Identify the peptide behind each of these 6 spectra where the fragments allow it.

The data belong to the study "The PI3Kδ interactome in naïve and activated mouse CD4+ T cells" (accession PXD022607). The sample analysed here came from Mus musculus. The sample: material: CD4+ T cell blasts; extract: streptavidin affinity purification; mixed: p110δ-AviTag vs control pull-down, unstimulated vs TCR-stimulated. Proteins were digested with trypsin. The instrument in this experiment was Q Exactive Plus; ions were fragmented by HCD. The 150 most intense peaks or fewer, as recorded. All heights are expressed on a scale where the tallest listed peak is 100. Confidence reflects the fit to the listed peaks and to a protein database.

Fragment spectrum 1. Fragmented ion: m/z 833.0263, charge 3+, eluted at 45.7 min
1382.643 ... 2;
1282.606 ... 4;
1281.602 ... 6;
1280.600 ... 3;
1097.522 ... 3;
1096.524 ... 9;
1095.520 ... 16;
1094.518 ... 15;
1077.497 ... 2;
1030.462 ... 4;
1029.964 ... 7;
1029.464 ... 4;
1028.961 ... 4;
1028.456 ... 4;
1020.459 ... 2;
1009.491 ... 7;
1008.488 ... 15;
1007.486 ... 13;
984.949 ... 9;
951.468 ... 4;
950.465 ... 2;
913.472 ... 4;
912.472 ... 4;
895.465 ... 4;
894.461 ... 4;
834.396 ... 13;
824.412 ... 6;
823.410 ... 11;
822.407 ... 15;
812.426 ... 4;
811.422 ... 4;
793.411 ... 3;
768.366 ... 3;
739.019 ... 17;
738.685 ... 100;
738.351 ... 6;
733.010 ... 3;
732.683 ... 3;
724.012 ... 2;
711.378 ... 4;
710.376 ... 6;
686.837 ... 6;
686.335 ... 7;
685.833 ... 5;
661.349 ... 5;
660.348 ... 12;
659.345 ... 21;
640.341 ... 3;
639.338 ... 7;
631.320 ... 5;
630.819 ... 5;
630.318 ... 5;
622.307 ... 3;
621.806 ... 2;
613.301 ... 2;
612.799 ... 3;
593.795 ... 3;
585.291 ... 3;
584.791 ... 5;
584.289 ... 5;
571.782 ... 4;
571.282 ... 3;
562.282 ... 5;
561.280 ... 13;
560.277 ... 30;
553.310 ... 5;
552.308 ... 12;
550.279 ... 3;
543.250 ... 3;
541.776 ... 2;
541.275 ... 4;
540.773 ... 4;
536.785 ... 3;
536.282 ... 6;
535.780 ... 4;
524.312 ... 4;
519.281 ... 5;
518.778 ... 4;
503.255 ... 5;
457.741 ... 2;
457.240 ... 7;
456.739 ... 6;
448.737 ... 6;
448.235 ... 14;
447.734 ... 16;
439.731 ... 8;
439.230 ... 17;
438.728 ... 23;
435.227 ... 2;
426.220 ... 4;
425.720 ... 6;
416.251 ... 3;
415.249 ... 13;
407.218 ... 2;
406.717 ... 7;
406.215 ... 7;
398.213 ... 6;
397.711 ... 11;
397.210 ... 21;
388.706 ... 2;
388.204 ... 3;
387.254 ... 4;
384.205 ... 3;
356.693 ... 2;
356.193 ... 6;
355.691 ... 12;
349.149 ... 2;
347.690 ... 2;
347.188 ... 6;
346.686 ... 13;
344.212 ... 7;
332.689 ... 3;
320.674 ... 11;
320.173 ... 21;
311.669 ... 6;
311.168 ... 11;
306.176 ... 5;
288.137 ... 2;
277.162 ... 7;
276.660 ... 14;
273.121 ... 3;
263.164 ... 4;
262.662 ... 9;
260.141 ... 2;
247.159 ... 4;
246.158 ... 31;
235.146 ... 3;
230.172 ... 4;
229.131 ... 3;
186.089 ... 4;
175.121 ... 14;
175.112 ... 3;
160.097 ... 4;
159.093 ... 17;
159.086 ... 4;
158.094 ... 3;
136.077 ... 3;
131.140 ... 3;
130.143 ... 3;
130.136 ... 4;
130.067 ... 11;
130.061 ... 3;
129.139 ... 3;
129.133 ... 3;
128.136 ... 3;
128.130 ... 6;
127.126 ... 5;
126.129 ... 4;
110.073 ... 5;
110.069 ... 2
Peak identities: no ion series assigned
Best match: no confident match
Measured neutral mass: 2496.057 Da

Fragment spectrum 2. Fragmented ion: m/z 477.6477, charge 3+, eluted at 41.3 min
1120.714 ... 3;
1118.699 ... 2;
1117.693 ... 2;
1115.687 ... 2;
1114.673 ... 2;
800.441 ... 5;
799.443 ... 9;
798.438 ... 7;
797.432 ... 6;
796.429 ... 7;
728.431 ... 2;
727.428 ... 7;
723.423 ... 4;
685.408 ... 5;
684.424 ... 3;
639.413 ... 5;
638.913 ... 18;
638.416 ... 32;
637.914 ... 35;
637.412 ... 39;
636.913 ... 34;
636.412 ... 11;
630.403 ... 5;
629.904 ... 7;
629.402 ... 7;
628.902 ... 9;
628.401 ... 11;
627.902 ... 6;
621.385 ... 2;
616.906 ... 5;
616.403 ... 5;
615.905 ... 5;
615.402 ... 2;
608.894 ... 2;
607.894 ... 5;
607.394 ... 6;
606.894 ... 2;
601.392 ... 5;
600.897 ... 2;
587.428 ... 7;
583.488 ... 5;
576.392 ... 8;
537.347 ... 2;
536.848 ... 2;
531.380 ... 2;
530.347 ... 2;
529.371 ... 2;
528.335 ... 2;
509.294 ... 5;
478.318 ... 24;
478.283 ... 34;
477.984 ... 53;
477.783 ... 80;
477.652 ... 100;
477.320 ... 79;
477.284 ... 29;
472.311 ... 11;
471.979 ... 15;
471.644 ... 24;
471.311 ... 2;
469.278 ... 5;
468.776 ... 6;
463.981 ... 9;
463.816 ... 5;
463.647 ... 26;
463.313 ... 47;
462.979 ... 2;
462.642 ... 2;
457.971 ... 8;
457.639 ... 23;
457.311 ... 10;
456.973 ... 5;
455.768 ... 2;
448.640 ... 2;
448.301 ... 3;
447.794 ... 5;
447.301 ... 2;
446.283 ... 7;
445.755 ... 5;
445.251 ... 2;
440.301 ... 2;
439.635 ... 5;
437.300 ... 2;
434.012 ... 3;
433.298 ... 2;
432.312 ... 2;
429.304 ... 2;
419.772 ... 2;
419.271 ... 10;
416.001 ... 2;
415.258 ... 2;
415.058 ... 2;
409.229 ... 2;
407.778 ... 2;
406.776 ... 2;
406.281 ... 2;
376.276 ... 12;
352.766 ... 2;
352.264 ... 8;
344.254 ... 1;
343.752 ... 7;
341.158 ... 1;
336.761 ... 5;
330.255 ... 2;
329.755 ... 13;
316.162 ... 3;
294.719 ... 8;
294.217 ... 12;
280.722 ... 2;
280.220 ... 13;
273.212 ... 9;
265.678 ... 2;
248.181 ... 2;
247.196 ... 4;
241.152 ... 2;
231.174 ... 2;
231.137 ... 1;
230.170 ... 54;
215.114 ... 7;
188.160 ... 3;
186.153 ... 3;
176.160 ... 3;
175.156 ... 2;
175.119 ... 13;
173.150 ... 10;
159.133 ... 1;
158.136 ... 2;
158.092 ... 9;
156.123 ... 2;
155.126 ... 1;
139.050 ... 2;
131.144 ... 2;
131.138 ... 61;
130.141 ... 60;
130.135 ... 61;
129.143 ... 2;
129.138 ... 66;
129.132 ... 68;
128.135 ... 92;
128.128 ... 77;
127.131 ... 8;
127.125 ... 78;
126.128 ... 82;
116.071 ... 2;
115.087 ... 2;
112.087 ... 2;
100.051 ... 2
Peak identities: tag reporter at 126.128, tag reporter at 127.125, tag reporter at 127.131, tag reporter at 128.128, tag reporter at 128.135, tag reporter at 129.132, tag reporter at 129.138, tag reporter at 129.143, tag reporter at 130.135, tag reporter at 130.141, tag reporter at 131.138, tag reporter at 131.144, intact tag at 230.170, intact tag M+1 at 231.174, y3++ at 265.678, b1++ at 294.217, b1++ M+1 at 294.719, y1 at 376.276, b3++ at 407.778, y2 at 433.298, precursor-H2O+++ at 471.644, precursor-H2O+++ M+1 at 471.979, precursor-H2O+++ M+2 at 472.311, b6++ at 528.335, y3 at 530.347, b1 at 587.428
Best match: [+229.1629]-K[+229.1629]LNSPGK[+229.1629] (very weak, 35%) / something else (moderate, 65%)
Measured neutral mass: 1429.921 Da

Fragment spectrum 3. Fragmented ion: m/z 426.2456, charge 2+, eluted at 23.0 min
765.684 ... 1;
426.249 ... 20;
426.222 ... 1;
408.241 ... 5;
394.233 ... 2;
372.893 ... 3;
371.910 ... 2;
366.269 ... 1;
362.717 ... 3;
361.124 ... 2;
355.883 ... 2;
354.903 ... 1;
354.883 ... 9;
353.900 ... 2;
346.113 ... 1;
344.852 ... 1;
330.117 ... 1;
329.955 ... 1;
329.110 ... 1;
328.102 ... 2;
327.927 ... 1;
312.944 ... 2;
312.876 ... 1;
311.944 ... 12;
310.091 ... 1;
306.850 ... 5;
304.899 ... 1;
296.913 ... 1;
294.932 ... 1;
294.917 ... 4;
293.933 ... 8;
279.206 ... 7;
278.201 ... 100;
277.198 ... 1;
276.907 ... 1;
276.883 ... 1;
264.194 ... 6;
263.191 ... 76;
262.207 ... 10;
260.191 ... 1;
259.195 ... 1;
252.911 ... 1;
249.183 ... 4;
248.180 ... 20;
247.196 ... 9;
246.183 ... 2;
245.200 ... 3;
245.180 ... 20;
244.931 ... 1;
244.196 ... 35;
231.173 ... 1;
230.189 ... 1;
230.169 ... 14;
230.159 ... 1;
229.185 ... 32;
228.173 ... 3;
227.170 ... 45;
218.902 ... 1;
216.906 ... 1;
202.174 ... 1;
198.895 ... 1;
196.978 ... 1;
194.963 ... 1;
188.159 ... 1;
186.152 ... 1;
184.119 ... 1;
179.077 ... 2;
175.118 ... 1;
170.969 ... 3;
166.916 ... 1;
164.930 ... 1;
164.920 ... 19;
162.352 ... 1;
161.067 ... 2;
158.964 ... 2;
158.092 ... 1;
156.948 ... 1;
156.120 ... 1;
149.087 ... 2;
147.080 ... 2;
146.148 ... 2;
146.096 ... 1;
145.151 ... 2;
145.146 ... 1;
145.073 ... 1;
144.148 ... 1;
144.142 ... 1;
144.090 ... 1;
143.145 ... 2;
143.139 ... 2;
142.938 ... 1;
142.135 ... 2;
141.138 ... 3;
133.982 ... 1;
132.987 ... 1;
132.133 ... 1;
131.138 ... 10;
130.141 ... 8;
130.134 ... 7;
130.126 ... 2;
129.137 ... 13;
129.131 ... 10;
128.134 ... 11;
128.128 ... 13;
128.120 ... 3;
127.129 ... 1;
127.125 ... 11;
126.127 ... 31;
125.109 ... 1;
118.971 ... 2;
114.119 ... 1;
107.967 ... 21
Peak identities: no ion series assigned
Best match: unknown
Measured neutral mass: 850.477 Da

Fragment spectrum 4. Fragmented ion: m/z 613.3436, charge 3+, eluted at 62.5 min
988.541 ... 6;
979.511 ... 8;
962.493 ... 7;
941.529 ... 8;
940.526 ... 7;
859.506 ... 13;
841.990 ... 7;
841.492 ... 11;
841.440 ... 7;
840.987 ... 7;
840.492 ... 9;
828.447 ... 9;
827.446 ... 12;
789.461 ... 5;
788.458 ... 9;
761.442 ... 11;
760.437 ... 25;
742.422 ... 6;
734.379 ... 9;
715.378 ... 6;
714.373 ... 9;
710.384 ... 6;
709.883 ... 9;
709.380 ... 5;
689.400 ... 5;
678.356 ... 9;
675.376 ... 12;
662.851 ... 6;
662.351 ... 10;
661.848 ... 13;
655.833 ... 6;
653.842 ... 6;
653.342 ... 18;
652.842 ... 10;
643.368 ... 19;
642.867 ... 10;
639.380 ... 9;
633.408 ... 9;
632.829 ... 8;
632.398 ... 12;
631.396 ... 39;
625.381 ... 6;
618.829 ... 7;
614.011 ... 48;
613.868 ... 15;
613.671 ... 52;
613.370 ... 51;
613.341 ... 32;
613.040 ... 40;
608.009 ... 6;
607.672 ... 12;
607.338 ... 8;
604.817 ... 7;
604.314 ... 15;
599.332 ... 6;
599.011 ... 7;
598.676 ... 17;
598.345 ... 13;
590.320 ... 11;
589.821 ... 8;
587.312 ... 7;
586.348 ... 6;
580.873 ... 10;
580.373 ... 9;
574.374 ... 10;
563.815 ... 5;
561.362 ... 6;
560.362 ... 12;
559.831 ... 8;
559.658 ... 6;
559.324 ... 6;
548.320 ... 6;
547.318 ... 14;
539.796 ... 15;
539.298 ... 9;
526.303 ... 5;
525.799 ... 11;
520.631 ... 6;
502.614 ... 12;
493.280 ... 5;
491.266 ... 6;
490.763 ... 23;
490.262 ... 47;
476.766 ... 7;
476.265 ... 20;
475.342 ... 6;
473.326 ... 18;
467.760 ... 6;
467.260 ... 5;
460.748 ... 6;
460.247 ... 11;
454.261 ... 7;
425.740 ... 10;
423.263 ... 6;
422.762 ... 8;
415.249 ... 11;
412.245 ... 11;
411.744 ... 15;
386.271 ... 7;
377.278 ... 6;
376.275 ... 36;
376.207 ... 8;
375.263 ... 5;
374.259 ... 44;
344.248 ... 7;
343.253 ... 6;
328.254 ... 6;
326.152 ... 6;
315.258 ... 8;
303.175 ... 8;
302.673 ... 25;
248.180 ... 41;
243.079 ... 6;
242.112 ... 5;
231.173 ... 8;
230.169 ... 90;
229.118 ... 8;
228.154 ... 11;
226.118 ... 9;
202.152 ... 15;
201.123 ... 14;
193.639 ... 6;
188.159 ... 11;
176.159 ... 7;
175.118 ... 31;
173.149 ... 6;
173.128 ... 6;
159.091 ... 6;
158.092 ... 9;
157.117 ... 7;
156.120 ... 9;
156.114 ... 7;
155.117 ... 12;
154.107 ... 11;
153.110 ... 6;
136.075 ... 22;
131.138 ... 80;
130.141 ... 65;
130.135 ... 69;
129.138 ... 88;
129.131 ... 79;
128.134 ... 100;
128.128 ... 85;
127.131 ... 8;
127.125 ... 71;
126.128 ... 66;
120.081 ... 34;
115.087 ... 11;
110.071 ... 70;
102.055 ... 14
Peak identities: no ion series assigned
Best match: not identified
Measured neutral mass: 1837.009 Da

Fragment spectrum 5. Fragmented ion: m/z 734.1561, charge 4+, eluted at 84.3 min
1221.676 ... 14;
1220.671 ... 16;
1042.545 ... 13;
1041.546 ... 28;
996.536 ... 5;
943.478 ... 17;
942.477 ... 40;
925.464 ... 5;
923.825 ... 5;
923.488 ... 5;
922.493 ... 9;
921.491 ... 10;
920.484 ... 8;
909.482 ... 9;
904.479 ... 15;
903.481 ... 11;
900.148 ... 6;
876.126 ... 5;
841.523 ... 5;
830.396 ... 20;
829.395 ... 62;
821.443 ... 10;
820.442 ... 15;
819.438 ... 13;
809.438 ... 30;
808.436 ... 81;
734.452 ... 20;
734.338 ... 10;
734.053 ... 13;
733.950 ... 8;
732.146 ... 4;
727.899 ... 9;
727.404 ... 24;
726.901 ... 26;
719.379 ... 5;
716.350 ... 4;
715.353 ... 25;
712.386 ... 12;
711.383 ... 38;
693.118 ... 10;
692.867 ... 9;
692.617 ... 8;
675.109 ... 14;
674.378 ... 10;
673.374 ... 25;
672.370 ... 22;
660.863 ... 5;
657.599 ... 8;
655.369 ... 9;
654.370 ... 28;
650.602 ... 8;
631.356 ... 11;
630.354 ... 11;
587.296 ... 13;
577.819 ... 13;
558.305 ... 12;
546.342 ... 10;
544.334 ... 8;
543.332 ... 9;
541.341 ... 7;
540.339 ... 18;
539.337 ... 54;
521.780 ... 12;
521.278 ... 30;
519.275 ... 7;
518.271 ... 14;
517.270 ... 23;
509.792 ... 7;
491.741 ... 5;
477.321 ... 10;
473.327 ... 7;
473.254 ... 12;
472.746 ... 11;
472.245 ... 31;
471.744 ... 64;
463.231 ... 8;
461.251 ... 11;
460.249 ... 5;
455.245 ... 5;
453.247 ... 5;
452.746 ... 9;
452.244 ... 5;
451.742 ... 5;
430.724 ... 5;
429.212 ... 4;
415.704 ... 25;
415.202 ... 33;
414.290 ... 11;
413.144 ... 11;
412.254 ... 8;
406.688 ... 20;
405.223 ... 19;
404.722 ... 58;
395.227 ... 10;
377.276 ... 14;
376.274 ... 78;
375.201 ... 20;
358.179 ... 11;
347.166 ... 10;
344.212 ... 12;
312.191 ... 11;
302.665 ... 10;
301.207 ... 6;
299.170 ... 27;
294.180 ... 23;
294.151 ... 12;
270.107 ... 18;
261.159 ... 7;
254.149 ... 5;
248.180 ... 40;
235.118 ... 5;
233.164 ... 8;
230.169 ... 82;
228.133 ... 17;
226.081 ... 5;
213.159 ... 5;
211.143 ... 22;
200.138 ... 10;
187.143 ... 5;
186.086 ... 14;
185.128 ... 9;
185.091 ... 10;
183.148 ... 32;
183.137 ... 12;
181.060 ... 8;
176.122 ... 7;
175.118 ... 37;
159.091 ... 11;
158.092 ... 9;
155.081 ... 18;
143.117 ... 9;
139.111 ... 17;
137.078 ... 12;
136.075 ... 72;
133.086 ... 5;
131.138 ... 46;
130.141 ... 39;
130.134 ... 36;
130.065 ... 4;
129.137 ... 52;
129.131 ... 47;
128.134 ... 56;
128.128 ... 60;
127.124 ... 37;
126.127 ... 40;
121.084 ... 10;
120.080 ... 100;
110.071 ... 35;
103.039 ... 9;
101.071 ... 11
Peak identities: no ion series assigned
Best match: none found
Measured neutral mass: 2932.595 Da

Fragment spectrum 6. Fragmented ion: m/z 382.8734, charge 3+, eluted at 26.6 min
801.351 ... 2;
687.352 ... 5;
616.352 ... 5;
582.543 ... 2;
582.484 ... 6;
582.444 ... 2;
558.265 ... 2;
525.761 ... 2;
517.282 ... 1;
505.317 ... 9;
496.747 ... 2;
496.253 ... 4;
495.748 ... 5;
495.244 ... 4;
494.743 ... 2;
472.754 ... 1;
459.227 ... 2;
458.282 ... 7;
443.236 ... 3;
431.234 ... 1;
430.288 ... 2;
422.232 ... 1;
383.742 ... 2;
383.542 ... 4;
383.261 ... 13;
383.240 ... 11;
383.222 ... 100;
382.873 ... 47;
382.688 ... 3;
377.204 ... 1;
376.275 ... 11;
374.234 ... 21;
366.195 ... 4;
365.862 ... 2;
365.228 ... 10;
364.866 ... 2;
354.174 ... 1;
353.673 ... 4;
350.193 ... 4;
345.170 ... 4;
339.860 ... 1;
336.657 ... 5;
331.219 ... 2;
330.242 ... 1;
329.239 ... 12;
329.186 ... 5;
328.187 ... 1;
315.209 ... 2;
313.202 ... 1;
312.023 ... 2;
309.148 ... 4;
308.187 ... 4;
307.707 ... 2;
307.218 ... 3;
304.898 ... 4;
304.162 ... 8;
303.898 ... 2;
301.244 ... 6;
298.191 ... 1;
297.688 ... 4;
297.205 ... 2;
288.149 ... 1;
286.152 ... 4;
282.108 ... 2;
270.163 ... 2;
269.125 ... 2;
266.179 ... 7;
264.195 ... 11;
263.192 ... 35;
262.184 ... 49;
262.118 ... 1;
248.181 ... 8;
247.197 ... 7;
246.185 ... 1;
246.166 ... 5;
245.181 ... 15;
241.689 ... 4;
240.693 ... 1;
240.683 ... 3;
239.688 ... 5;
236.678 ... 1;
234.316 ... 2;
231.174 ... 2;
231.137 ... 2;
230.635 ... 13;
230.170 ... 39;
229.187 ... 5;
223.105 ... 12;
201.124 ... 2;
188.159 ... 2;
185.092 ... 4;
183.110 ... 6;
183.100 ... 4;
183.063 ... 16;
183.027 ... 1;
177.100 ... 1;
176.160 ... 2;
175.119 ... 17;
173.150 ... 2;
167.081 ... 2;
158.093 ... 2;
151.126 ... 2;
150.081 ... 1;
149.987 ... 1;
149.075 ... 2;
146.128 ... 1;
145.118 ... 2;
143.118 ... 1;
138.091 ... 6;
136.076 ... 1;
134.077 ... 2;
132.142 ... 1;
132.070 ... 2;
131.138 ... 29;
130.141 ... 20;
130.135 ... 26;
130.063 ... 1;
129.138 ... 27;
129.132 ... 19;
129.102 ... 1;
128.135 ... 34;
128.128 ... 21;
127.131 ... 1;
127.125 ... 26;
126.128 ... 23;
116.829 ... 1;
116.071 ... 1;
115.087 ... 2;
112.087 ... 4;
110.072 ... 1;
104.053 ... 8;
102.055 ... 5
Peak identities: Imm-E at 102.055, Imm-R-NH3 at 112.087, tag reporter at 126.128, tag reporter at 127.125, tag reporter at 127.131, tag reporter at 128.128, tag reporter at 128.135, tag reporter at 129.132, tag reporter at 129.138, tag reporter at 130.135, tag reporter at 130.141, tag reporter at 131.138, tag reporter M+1 at 132.142, y1-NH3 at 158.093, y1 at 175.119, intact tag at 230.170, y3++ at 230.635, y3++ M+1 at 231.137, intact tag M+1 at 231.174, y2-H2O at 286.152, y4++ at 288.149, a1 at 301.244, y2 at 304.162, b1 at 329.239, b1 M+1 at 330.242, y5-NH3++ at 336.657, y5++ at 345.170, precursor+++ at 382.873, b5++ at 422.232, a2 at 430.288, y3-NH3 at 443.236, b2 at 458.282, y4-NH3 at 558.265, b4 at 687.352, y6-NH3 at 801.351
Best match: [+229.1629]-VENDRER (strong, 95%)
Intensity explained: 44%
Measured neutral mass: 1145.598 Da